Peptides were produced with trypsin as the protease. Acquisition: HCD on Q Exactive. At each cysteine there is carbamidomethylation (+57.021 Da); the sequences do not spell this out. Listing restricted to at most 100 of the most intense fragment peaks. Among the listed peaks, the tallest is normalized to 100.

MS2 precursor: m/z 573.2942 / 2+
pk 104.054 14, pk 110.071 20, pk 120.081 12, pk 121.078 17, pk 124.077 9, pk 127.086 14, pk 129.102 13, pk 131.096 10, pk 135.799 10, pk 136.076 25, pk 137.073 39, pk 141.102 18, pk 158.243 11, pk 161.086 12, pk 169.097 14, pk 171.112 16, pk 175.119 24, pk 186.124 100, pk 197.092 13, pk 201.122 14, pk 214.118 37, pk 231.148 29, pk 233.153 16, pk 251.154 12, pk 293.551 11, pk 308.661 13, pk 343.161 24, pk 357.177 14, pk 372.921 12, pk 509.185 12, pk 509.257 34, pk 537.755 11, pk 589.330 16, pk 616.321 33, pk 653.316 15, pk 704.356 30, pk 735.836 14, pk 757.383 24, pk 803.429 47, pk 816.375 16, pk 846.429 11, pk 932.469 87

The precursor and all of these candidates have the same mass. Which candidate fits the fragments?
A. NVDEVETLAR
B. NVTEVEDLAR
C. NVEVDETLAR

C = NVEVDETLAR. Matched b and y ions per candidate: 4 for A, 3 for B and 7 for C.

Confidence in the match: 99%
Peak identities: a2 at 186.124; y8 at 932.469; y7 at 803.429; b2 at 214.118; y6 at 704.356; y1 at 175.119; b3 at 343.161; y5 at 589.330; b2-NH3 at 197.092